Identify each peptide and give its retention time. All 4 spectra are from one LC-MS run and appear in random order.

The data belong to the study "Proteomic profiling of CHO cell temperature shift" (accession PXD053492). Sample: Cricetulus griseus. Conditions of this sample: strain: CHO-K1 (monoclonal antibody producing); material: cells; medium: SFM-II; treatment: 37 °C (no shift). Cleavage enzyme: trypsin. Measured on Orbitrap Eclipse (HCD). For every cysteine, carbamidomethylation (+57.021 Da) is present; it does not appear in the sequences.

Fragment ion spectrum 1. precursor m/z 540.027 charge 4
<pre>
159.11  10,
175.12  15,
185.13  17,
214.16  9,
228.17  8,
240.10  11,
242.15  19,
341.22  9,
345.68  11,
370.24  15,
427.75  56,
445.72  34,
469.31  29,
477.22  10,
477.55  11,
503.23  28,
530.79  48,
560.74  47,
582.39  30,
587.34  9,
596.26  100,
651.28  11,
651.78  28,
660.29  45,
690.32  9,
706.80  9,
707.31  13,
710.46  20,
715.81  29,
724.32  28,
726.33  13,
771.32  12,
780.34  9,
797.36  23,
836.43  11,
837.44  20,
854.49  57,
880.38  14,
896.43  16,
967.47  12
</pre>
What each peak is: y1+ = 175.12, int(IQ-CO) = 214.16, int(IQ) = 242.15, int(IQV) = 341.22, y5++ = 345.68, b3+ = 370.24, y7++ = 445.72, b4+ = 469.31, y8++ = 503.23, y9++ = 560.74, b5+ = 582.39, y10++ = 596.26, y11-H2O++ = 651.28, y11-NH3++ = 651.78, y11++ = 660.29, b6+ = 710.46, y12-NH3++ = 715.81, y12++ = 724.32
Candidates, best first:
1) KIQVLQQQADDAEERTER: confident
Recorded at 43.5 min

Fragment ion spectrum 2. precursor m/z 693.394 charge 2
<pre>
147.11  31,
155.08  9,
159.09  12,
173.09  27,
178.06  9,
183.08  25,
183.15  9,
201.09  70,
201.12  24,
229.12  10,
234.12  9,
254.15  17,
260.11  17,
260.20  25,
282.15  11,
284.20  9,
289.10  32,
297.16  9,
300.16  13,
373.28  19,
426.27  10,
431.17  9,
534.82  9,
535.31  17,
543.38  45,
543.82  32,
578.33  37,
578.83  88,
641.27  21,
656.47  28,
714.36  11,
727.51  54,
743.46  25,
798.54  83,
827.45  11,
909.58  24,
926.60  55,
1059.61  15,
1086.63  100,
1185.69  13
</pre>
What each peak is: y1+ = 147.11, a2+ = 173.09, b2-H2O+ = 183.08, b2+ = 201.09, int(VC) = 260.11, y2+ = 260.20, b3-H2O+ = 282.15, int(LGL) = 284.20, int(CQ) = 289.10, b3+ = 300.16, y3+ = 373.28, int(CQAA) = 431.17, y10-NH3++ = 535.31, y5+ = 543.38, y10++ = 543.82, b6-H2O+ = 641.27, y6+ = 656.47, y7+ = 727.51, y8+ = 798.54, y9-NH3+ = 909.58, y9+ = 926.60, y10+ = 1086.63, y11+ = 1185.69
Candidates, best first:
1) EAVCQAALGLILK: confident
Recorded at 103.6 min

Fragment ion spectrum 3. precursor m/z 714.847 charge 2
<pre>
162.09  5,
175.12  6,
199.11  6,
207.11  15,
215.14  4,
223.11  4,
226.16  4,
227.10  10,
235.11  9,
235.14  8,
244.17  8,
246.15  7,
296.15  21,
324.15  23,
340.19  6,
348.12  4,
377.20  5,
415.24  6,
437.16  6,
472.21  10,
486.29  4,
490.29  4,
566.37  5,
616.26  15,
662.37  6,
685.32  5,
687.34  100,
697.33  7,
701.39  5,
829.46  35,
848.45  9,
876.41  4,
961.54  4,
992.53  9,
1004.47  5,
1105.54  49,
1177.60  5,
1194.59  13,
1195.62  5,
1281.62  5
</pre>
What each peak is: a2+ = 207.11, b2+ = 235.11, int(PLE) = 340.19, y3+ = 377.20, y7++ = 415.24, b4+ = 437.16, y4+ = 490.29, y7+ = 829.46, y8+ = 992.53, y10+ = 1194.59, y11+ = 1281.62
Candidates, best first:
1) FSSDYPLEITEK: confident
Recorded at 80.1 min

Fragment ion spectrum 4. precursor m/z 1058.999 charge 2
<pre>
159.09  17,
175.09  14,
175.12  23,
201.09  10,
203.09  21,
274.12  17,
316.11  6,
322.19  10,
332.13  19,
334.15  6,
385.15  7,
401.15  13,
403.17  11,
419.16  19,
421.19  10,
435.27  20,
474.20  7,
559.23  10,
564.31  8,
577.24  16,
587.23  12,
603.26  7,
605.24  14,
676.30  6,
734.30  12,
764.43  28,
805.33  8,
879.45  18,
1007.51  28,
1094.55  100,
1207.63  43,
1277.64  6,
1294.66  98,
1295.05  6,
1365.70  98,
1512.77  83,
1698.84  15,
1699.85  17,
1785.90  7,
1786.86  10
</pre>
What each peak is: Imm-W = 159.09, a2+ = 175.09, y1+ = 175.12, int(AE) = 201.09, b2+ = 203.09, int(SW) = 274.12, y2+ = 322.19, b3+ = 332.13, int(WF) = 334.15, b4-H2O+ = 401.15, b4+ = 419.16, int(SWF) = 421.19, y3+ = 435.27, y4+ = 564.31, a5+ = 577.24, b5-H2O+ = 587.23, b5+ = 605.24, b6-H2O+ = 734.30, y6+ = 764.43, b7-H2O+ = 805.33, y7+ = 879.45, y8+ = 1007.51, y9+ = 1094.55, y10+ = 1207.63, y11-NH3+ = 1277.64, y11+ = 1294.66, y12+ = 1365.70, y13+ = 1512.77, y14+ = 1698.84, y14+ isotope = 1699.85
Candidates, best first:
1) MAESWFASLSQDSLELFR: confident
Recorded at 136.2 min